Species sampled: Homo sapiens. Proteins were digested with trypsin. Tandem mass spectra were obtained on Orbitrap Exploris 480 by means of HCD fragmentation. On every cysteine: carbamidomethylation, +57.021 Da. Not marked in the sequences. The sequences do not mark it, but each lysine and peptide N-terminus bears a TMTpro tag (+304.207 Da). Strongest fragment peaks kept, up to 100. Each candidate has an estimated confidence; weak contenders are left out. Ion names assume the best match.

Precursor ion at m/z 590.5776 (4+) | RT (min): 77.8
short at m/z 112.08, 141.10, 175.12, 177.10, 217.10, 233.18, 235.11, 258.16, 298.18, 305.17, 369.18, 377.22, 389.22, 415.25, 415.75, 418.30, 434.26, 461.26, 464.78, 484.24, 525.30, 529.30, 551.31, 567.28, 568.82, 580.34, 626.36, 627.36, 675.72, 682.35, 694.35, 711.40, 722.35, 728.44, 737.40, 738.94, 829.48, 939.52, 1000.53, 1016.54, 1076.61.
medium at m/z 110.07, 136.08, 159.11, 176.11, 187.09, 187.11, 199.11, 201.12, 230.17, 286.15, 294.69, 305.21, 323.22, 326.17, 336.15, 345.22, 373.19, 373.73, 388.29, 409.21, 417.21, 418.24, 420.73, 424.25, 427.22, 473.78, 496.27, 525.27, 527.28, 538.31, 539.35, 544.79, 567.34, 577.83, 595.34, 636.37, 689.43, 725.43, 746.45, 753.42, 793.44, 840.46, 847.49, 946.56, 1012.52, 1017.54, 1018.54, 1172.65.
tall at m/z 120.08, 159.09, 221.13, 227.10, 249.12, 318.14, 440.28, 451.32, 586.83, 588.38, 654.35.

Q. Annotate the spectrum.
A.
ion	m/z
H immonium	110.07
F immonium	120.08
Y immonium	136.08
W immonium	159.09
y2(2+)	294.69
whole tag	305.21
internal VPE	326.17
y3(2+)	345.22
internal SVW	373.19
y4(2+)	373.73
y5-H2O(2+)	415.25
y5(2+)	424.25
internal PEVT	427.22
y1	451.32
y6-H2O(2+)	464.78
y6(2+)	473.78
internal PEVTG	484.24
y7-H2O(2+)	529.30
y7(2+)	538.31
y8-H2O(2+)	577.83
y8(2+)	586.83
y2	588.38
y9-H2O(2+)	627.36
y9(2+)	636.37
y3	689.43
y4-H2O	728.44
y4	746.45
y5-H2O	829.48
y5	847.49
y6	946.56
y8	1172.65

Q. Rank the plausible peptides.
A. TFSVWYVPEVTGTHK, probability 99%

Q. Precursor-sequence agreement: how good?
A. That is an error of -2.4 ppm, since the calculated m/z is 590.5790.